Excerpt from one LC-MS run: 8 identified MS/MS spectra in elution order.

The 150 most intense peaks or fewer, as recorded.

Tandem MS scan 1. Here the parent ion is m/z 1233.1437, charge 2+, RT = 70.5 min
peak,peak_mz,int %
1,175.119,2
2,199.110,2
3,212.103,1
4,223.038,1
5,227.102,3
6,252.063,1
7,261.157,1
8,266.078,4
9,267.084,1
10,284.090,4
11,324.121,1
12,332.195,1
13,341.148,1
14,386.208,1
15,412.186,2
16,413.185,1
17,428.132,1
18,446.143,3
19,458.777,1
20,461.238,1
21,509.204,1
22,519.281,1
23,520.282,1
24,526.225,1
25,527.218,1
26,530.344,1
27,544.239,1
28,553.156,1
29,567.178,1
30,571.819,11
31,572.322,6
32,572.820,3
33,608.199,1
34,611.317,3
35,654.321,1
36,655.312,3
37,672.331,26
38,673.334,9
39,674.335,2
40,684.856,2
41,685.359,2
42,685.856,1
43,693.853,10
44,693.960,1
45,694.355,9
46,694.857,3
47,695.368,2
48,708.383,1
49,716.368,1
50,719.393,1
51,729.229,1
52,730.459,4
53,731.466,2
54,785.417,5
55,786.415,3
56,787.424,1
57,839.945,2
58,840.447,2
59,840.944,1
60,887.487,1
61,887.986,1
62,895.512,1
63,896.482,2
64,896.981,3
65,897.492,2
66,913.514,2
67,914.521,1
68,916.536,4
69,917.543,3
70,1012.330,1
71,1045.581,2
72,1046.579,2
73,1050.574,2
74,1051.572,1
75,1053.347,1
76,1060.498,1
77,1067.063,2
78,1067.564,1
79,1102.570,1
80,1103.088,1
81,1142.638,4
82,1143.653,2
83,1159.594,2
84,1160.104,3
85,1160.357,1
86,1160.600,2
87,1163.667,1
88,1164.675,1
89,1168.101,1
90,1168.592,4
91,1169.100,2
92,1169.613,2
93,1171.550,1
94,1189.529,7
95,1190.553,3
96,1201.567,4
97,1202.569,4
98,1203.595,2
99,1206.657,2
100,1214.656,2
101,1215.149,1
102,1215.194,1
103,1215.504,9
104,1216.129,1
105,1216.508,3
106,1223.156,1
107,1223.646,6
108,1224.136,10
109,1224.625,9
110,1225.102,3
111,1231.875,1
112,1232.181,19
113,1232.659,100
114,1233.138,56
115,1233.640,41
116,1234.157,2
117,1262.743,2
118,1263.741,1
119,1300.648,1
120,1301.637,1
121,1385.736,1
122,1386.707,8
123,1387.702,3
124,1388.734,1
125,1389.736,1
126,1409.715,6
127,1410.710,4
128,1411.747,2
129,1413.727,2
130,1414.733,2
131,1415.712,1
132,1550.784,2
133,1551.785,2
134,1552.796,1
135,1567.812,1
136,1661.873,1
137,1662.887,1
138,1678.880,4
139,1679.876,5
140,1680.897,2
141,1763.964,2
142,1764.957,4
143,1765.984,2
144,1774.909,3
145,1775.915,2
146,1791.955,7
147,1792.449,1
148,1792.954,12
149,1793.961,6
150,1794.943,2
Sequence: RYIFQYQSDVIHKIPNEANK picked at isotope +2
Assignment confidence: 0.90
Bond coverage: 10 of 19; Taxon: Nematostella vectensis; Order not fixed by the main ion series: R1-Q5, Y6-D9, P15-N16, N19-K20
Ion assignments:
mz,ion
672.331,y6
1792.954,b14 13C
673.334,y6 13C
1791.955,b14
1793.961,b14 13C2
1223.646,precursor-NH3²⁺
1679.876,b13 13C
785.417,y7
1678.880,b13
1202.569,b9 13C
1201.567,b9
1764.957,a14 13C
655.312,y6-NH3
896.981,b14²⁺ 13C
786.415,y7 13C
1763.964,a14
1551.785,b12 13C
896.482,b14²⁺
1414.733,b11 13C
674.335,y6 13C2
913.514,y8
840.447,b13²⁺ 13C
1413.727,b11
1550.784,b12
1262.743,y11
1050.574,y9
412.186,PNEA internal
839.945,b13²⁺
1300.648,b10
914.521,y8 13C
1223.156,precursor-H2O²⁺
341.148,PNE internal
887.986,b14-NH3²⁺
1662.887,b13-NH3 13C
1263.741,y11 13C
1552.796,b12 13C2
1051.572,y9 13C
461.238,y4
787.424,y7 13C2
887.487,b14-H2O²⁺
840.944,b13²⁺ 13C2
654.321,y6-H2O
1385.736,a11
261.157,y2
332.195,y3
1661.873,b13-NH3
1164.675,y10 13C
526.225,PNEAN internal
895.512,y8-H2O
1163.667,y10
708.383,b5

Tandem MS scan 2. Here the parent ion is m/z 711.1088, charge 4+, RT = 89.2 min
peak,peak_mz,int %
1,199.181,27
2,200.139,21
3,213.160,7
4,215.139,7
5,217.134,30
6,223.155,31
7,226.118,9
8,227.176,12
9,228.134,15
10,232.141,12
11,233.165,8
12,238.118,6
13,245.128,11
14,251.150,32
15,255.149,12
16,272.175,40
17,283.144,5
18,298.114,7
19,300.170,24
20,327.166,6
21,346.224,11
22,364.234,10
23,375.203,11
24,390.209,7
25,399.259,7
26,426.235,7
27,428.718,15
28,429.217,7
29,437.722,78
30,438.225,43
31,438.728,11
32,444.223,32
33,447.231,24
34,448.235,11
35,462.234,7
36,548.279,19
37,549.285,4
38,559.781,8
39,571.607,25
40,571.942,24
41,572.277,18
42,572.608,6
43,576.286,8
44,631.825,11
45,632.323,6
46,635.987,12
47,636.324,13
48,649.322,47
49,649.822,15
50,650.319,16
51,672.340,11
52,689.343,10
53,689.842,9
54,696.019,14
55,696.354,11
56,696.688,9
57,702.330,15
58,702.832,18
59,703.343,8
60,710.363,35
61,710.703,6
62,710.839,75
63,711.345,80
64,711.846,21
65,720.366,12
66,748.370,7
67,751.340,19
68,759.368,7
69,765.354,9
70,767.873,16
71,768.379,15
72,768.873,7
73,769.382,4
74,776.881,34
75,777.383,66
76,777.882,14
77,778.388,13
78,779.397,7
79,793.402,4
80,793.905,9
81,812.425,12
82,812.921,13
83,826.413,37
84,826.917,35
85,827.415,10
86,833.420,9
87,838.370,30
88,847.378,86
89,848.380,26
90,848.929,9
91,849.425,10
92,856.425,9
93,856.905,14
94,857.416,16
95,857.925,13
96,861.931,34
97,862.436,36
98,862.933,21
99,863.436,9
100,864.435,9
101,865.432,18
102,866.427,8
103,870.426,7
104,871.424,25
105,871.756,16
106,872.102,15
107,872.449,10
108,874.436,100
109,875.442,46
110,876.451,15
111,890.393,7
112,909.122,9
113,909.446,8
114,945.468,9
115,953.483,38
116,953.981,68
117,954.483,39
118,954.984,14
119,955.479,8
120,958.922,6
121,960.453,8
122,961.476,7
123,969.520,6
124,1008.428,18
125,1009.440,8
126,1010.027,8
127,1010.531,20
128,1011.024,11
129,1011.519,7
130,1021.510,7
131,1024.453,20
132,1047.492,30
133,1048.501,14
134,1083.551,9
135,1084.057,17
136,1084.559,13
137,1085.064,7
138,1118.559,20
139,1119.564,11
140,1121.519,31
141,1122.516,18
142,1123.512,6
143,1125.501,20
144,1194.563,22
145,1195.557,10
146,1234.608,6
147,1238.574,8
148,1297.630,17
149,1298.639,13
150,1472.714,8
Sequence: HIIFSAETHNFPTGVAPFPGATTGTGGR picked at isotope +1
Assignment confidence: 0.99
Bond coverage: 16 of 27; Taxon: Nematostella vectensis; Order not fixed by the main ion series: H1-I2, F4-F11, P12-T13, T25-G26, G27-R28
Ion assignments:
mz,ion
874.436,y10
437.722,y10²⁺
777.383,y9
649.322,y7
875.442,y10 13C
438.225,y10²⁺ 13C
826.413,b15²⁺
862.436,b16²⁺ 13C
826.917,b15²⁺ 13C
861.931,b16²⁺
776.881,b14²⁺
251.150,b2
223.155,a2
447.231,y5
862.933,b16²⁺ 13C2
1118.559,y12
548.279,y6
1297.630,b11
650.319,y7 13C
767.873,b14-H2O²⁺
228.134,GVA internal
768.379,b14-H2O²⁺ 13C
876.451,y10 13C2
428.718,y10-H2O²⁺
778.388,y9 13C
1298.639,b11 13C
720.366,y8
232.141,y2
438.728,y10²⁺ 13C2
1119.564,y12 13C
448.235,y5 13C
346.224,b3-H2O
827.415,b15²⁺ 13C2
364.234,b3
226.118,PGA internal
863.436,b16²⁺ 13C3
856.425,y10-H2O
559.781,y12²⁺
703.343,y8-NH3
426.235,PTGVA internal
779.397,y9 13C2
1021.510,y11
429.217,y10-H2O²⁺ 13C
748.370,b13²⁺
759.368,y9-H2O
390.209,y4
870.426,b26³⁺
327.166,PGAT internal
549.285,y6 13C

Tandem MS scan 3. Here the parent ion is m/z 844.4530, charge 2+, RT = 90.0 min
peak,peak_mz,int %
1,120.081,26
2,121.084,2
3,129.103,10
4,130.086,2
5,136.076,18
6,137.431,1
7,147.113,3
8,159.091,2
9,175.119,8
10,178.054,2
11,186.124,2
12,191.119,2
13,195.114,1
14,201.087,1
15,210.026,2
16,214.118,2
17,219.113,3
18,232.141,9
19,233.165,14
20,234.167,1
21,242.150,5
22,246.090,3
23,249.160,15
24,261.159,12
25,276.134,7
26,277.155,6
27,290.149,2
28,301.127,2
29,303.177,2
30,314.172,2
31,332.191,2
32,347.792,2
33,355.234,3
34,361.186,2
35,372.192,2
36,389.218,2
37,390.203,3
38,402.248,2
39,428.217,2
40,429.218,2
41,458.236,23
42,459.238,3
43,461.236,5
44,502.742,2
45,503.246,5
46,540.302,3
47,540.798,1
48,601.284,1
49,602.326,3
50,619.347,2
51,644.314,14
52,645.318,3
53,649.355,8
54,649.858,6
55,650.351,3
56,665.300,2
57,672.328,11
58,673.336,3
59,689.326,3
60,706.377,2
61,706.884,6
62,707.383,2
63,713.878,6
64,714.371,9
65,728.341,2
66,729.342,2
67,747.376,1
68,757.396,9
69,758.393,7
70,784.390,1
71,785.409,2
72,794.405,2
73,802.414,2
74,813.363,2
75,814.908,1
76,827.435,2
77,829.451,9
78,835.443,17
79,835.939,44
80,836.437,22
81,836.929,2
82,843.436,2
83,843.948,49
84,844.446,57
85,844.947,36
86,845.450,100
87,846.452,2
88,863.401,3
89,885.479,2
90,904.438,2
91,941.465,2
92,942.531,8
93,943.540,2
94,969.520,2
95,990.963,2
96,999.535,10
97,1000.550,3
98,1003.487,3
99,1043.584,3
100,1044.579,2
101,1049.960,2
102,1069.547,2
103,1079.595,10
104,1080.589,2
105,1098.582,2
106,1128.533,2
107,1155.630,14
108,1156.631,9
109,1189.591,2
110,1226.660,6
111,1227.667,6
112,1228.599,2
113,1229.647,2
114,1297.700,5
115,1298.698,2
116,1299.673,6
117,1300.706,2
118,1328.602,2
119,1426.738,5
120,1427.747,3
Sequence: FLEAAGVNKLWPEGR picked at isotope +1
Assignment confidence: 0.99
Bond coverage: 12 of 14; Order not fixed by the main ion series: F1-L2, G6-V7
Ion assignments:
mz,ion
844.446,precursor²⁺ 13C
843.948,precursor²⁺
835.939,precursor-NH3²⁺ 13C
844.947,precursor²⁺ 13C2
120.081,F immonium
458.236,y4
836.437,precursor-NH3²⁺ 13C2
835.443,precursor-NH3²⁺
233.165,a2
644.314,y5
1155.630,y10
261.159,b2
999.535,y8
757.396,y6
232.141,y2
1156.631,y10 13C
175.119,y1
649.355,y12²⁺
758.393,y6 13C
713.878,y13²⁺
1226.660,y11
649.858,y12²⁺ 13C
1227.667,y11 13C
1426.738,y13
461.236,b4
1297.700,y12
390.203,b3
459.238,y4 13C
1043.584,b10
1427.747,y13 13C
645.318,y5 13C
372.192,b3-H2O
1044.579,b10 13C
1229.647,b11
1298.698,y12 13C
885.479,y7
314.172,LEA internal
186.124,VN-CO internal
121.084,F immonium 13C
361.186,y3
802.414,b8
159.091,W immonium
214.118,VN internal
784.390,b8-H2O
201.087,EA internal
234.167,a2 13C

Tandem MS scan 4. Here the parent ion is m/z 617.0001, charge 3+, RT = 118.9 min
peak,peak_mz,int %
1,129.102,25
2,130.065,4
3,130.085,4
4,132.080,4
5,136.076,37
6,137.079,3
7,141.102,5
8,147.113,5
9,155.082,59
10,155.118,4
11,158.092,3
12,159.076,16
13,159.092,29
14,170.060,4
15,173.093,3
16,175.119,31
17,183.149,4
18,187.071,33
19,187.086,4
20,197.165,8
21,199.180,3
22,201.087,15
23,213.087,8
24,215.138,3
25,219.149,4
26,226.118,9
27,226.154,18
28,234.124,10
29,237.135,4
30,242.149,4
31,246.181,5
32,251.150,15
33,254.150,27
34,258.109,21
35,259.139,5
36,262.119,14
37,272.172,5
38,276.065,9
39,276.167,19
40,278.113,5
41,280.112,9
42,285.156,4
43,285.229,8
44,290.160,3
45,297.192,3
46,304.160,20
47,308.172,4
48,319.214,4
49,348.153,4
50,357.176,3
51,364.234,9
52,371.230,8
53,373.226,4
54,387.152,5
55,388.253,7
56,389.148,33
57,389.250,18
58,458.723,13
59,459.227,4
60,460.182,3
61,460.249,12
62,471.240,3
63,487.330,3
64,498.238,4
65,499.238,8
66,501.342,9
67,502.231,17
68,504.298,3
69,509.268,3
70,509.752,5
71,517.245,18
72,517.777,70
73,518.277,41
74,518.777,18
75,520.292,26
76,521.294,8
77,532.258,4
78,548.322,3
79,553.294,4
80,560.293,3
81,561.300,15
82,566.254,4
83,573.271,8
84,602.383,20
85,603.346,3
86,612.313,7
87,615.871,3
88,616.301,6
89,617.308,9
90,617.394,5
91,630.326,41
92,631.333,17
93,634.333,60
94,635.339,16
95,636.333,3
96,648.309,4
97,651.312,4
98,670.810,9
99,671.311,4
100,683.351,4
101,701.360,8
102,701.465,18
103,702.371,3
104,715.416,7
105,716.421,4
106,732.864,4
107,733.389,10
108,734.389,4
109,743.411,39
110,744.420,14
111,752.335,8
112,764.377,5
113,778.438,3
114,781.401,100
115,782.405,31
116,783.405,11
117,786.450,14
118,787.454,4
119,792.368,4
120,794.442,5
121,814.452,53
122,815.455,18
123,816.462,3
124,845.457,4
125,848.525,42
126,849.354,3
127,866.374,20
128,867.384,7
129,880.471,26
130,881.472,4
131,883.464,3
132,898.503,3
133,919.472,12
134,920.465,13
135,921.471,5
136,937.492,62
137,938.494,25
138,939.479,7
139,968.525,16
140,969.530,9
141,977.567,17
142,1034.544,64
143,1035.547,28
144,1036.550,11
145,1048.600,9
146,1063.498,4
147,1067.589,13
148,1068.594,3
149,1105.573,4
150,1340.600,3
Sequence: KIC(+57.02)DLIAPGVFNMLTR picked at isotope +1
Assignment confidence: 0.99
Bond coverage: 12 of 15; Taxon: Nematostella vectensis; Order not fixed by the main ion series: K1-D4
Ion assignments:
mz,ion
781.401,y6
517.777,y9²⁺
1034.544,y9
937.492,y8
634.333,y5
155.082,PG internal
814.452,b7
630.326,b5
518.277,y9²⁺ 13C
743.411,b6
389.148,IC(+57.02)D internal
175.119,y1
782.405,y6 13C
1035.547,y9 13C
254.150,PGV internal
520.292,y4
880.471,y7
938.494,y8 13C
276.167,y2
517.245,b4
389.250,y3
815.455,b7 13C
518.777,y9²⁺ 13C2
502.231,IC(+57.02)DL internal
631.333,b5 13C
968.525,b9
635.339,y5 13C
262.119,FN internal
744.420,b6 13C
786.450,a7
920.465,y8-NH3
1067.589,b10
460.249,y8-H2O²⁺
1036.550,y9 13C2
783.405,y6 13C2
234.124,FN-CO internal
276.065,C(+57.02)D internal
226.118,APG internal
969.530,b9 13C
521.294,y4 13C
499.238,b4-H2O
715.416,a6
612.313,b5-H2O
259.139,y2-NH3
764.377,y6-NH3
921.471,y8-NH3 13C
716.421,a6 13C
787.454,a7 13C
881.472,y7 13C
1105.573,y10
553.294,y10²⁺
158.092,y1-NH3
1068.594,b10 13C
215.138,LT internal
816.462,b7 13C2

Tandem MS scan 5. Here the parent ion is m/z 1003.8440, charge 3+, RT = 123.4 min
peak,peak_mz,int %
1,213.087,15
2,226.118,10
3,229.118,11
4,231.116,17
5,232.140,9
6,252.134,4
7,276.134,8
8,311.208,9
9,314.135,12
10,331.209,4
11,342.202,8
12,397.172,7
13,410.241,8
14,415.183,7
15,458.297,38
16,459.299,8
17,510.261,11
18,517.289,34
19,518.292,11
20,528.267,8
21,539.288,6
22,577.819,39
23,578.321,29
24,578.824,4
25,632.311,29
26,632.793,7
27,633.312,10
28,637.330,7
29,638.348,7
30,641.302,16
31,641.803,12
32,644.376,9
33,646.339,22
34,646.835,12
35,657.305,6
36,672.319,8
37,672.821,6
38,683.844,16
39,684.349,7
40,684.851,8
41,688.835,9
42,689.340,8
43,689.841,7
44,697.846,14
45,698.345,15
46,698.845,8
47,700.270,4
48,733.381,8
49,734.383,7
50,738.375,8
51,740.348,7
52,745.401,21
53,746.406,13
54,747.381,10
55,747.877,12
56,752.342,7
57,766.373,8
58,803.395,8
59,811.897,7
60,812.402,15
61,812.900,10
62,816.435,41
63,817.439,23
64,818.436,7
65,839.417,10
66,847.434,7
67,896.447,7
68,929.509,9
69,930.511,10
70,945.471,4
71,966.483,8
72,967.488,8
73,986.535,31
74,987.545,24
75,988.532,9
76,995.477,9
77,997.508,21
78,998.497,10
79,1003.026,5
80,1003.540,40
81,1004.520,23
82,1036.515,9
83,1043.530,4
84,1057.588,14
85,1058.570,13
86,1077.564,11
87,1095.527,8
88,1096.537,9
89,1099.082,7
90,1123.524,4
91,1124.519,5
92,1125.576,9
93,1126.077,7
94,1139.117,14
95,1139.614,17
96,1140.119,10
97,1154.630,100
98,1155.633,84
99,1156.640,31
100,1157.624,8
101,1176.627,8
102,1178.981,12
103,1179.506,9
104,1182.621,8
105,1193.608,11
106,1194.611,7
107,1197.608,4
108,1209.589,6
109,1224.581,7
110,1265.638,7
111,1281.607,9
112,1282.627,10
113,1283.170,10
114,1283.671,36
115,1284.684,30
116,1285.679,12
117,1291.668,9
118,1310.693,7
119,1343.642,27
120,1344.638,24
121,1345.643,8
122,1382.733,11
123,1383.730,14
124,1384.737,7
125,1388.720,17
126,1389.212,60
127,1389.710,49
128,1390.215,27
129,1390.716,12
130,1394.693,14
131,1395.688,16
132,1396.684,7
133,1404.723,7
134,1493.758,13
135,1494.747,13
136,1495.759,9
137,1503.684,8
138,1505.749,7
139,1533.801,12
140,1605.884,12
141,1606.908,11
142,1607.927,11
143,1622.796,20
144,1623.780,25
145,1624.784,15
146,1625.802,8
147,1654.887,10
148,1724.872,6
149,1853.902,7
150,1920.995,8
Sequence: MVPDTTIETVHETGLVEPAGLAIDWVGR picked at isotope +3
Assignment confidence: 0.90
Bond coverage: 14 of 27; Order not fixed by the main ion series: M1-V2, P3-H11, E12-L15, G27-R28
Ion assignments:
mz,ion
1154.630,y11
1155.633,y11 13C
1389.212,y26²⁺ 13C
1389.710,y26²⁺ 13C2
816.435,y7
577.819,y11²⁺
1283.671,y12
517.289,y4
986.535,y9
1156.640,y11 13C2
1284.684,y12 13C
578.321,y11²⁺ 13C
632.311,y5
1390.215,y26²⁺ 13C3
987.545,y9 13C
817.439,y7 13C
745.401,y6
231.116,b2
1388.720,y26²⁺
1057.588,y10
1383.730,y13 13C
746.406,y6 13C
1285.679,y12 13C2
314.135,PDT internal
1382.733,y13
518.292,y4 13C
226.118,PAG internal
633.312,y5 13C
930.511,y8 13C
232.140,y2
929.509,y8
966.483,b18-H2O²⁺
528.267,PDTTI internal
410.241,PAGLA internal
342.202,LVE internal
818.436,y7 13C2
1224.581,b11
1265.638,y12-H2O
415.183,PDTT internal
1384.737,y13 13C2
657.305,PDTTIE internal
331.209,y3
578.824,y11²⁺ 13C2

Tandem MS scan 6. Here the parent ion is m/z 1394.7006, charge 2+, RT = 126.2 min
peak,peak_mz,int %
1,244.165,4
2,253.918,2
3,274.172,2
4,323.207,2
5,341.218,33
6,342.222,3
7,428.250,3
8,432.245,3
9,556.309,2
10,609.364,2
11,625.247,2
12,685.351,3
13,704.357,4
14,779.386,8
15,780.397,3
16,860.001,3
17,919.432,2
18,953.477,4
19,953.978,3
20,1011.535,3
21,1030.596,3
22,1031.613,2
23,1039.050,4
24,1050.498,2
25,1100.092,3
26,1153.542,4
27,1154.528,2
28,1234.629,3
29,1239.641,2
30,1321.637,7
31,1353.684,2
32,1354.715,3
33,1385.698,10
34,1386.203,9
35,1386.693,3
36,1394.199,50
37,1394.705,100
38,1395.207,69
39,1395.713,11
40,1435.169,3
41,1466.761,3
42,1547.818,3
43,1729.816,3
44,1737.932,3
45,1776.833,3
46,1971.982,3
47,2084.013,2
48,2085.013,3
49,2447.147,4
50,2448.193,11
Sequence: AKEFLDLGHNDLISALMYAEGASPPK picked at isotope +1
Assignment confidence: 0.90
Bond coverage: 12 of 25; Taxon: Nematostella vectensis; Order not fixed by the main ion series: A1-D6, L7-H9, N10-D11, A15-L16, M17-A19, G21-A22, P25-K26
Ion assignments:
mz,ion
1394.705,precursor²⁺ 13C
1395.207,precursor²⁺ 13C2
1394.199,precursor²⁺
341.218,y3
1395.713,precursor²⁺ 13C3
1385.698,precursor-NH3²⁺
1386.203,precursor-NH3²⁺ 13C
1321.637,y13
2447.147,b23
704.357,b6
244.165,y2
428.250,y4
1547.818,y15
1466.761,b13
2085.013,y20 13C
1386.693,precursor-NH3²⁺ 13C2
1234.629,y12
1737.932,b16
1011.535,b9
685.351,y7
342.222,y3 13C
1050.498,y10
2084.013,y20
1353.684,b12
556.309,y6
323.207,y3-H2O

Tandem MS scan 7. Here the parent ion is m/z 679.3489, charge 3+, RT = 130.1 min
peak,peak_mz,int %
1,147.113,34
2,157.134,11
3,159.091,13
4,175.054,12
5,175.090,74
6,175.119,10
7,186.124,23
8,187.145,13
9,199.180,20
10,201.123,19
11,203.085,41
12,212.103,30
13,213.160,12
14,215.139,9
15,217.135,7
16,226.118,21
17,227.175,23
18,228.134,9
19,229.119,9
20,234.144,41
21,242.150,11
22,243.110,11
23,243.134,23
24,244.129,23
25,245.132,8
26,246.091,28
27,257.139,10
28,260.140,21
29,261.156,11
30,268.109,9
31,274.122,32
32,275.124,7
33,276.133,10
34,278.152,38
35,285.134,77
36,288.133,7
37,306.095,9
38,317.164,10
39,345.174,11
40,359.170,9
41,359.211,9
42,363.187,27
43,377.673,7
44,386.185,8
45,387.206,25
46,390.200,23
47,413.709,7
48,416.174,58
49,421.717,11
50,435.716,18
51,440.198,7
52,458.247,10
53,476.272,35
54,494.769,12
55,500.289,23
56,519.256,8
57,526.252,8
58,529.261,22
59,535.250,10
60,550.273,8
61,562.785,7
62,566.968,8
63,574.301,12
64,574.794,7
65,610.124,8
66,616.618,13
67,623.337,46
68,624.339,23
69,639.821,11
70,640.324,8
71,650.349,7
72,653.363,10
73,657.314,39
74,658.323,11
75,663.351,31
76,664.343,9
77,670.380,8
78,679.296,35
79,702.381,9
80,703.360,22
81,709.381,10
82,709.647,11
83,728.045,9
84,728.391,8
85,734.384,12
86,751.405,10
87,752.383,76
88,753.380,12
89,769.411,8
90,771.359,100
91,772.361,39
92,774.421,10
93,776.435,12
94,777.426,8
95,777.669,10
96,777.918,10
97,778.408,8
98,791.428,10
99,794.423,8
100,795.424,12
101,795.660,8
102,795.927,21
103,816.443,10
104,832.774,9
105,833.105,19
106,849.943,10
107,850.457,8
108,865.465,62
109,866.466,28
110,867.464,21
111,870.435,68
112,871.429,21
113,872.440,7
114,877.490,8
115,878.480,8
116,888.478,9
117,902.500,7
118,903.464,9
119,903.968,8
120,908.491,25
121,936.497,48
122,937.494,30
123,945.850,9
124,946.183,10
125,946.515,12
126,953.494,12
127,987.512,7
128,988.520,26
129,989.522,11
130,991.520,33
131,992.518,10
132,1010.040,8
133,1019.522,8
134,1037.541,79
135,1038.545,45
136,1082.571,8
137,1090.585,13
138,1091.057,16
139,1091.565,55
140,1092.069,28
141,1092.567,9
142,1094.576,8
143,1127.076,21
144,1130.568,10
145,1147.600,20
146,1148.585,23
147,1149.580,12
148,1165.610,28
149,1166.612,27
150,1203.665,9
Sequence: FHMLQNVQTALEFLESK picked at isotope +1
Assignment confidence: 0.99
Bond coverage: 15 of 16; Taxon: Nematostella vectensis; Order not fixed by the main ion series: F1-H2
Ion assignments:
mz,ion
771.359,b6
1037.541,y9
285.134,b2
752.383,y6
870.435,b7
865.465,y7
416.174,b3
936.497,y8
623.337,y5
1038.545,y9 13C
234.144,y2
657.314,b5
772.361,b6 13C
476.272,y4
147.113,y1
937.494,y8 13C
866.466,y7 13C
1165.610,y10
1166.612,y10 13C
363.187,y3
624.339,y5 13C
1148.585,y10-NH3
390.200,LEF internal
243.134,LE internal
529.261,b4
867.464,y7 13C2
1147.600,y10-H2O
435.716,b7²⁺
574.301,y10-H2O²⁺
753.380,y6 13C
1149.580,y10-NH3 13C
345.174,y3-H2O
243.110,QN internal
242.150,LQ internal
257.139,a2
228.134,VQ internal
215.139,LE-CO internal
386.185,b6²⁺
245.132,ML internal
550.273,b9²⁺
377.673,b6-NH3²⁺
217.135,ML-CO internal
574.794,y10-NH3²⁺

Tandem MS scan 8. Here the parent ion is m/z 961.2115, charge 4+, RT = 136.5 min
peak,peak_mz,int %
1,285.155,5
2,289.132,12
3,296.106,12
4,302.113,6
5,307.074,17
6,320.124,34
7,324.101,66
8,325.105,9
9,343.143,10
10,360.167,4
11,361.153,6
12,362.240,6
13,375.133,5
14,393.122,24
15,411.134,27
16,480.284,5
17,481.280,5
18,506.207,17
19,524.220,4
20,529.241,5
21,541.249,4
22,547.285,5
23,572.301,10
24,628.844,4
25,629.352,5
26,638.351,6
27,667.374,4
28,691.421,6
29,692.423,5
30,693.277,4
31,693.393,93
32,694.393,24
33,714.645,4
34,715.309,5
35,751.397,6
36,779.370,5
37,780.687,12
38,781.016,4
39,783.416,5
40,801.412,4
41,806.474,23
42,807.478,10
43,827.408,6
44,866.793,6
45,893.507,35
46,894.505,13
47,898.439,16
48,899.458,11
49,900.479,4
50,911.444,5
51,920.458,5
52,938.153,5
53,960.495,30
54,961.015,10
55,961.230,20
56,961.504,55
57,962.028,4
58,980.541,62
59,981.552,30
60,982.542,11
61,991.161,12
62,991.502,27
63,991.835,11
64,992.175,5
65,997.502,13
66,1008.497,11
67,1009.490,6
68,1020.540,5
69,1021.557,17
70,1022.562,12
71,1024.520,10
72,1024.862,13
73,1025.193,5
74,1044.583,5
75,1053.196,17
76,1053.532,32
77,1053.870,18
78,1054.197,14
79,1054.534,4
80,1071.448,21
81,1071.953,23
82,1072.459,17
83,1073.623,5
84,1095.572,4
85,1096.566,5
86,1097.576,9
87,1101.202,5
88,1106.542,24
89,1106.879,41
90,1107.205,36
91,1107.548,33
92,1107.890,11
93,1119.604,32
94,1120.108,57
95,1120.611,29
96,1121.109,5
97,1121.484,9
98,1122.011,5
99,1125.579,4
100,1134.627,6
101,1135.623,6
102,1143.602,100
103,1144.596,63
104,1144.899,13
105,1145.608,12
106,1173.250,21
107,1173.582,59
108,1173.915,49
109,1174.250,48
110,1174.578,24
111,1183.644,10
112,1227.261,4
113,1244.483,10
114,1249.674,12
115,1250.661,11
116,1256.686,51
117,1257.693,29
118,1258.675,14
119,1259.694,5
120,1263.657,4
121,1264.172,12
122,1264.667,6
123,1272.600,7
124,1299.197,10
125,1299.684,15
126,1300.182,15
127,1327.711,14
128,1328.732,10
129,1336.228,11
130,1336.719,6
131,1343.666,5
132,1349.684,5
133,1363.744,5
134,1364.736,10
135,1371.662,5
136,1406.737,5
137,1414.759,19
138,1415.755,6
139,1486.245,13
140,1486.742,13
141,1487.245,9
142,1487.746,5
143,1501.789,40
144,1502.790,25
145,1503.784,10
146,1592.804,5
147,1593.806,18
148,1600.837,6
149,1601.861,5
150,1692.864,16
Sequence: YC(+57.02)SLC(+57.02)SVC(+57.02)DVAC(+57.02)KPGGIVDVVSSAIYSSLPSFSKK picked at isotope +1
Assignment confidence: 0.99
Bond coverage: 21 of 34; Taxon: Nematostella vectensis; Order not fixed by the main ion series: Y1-C2, S6-V7, C8-V10, P14-D19, P30-F32, S33-K35
Ion assignments:
mz,ion
1143.602,y10
693.393,y6
324.101,b2
1144.596,y10 13C
980.541,y9
1173.582,y33³⁺ 13C
1120.108,y22²⁺ 13C
1256.686,y11
1173.915,y33³⁺ 13C2
1174.250,y33³⁺ 13C3
1106.879,y31³⁺ 13C
1501.789,y14
1107.205,y31³⁺ 13C2
893.507,y8
1107.548,y31³⁺ 13C3
1053.532,y30³⁺ 13C
1119.604,y22²⁺
981.552,y9 13C
1120.611,y22²⁺ 13C2
1257.693,y11 13C
991.502,y28³⁺ 13C
411.134,b3
1502.790,y14 13C
1106.542,y31³⁺
694.393,y6 13C
393.122,b3-H2O
1071.953,b19²⁺ 13C
806.474,y7
1071.448,b19²⁺
1173.250,y33³⁺
1414.759,y13
1053.870,y30³⁺ 13C2
1072.459,b19²⁺ 13C2
506.207,b4-H2O
1053.196,y30³⁺
1327.711,y12
1054.197,y30³⁺ 13C3
894.505,y8 13C
1486.742,y28²⁺ 13C
1486.245,y28²⁺
296.106,a2
1145.608,y10 13C2
991.161,y28³⁺
289.132,C(+57.02)K internal
991.835,y28³⁺ 13C2
899.458,y17-NH3²⁺
807.478,y7 13C
1244.483,b10
1503.784,y14 13C2
343.143,C(+57.02)SL-H2O internal
1183.644,y23²⁺
572.301,y10²⁺
1299.197,y25²⁺
325.105,b2 13C
1487.245,y28²⁺ 13C2
1415.755,y13 13C
1600.837,y15
751.397,y14²⁺
361.153,C(+57.02)SL internal
362.240,y3
629.352,y11²⁺ 13C
992.175,y28³⁺ 13C3
375.133,VC(+57.02)D internal
547.285,PSFSK internal
1487.746,y28²⁺ 13C3
1121.109,y22²⁺ 13C3
360.167,AC(+57.02)K internal
628.844,y11²⁺
524.220,b4
1125.579,y10-H2O
1263.657,y24²⁺

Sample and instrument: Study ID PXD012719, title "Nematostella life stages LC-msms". The sample was obtained from Nematostella vectensis. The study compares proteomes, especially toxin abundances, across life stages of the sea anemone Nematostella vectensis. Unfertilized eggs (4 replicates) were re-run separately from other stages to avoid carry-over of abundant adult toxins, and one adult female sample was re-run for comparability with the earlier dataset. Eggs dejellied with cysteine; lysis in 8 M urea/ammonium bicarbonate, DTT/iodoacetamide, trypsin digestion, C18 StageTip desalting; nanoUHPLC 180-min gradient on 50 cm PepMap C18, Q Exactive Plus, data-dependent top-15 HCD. Proteins were cut into peptides with trypsin. The method of fragmentation was HCD.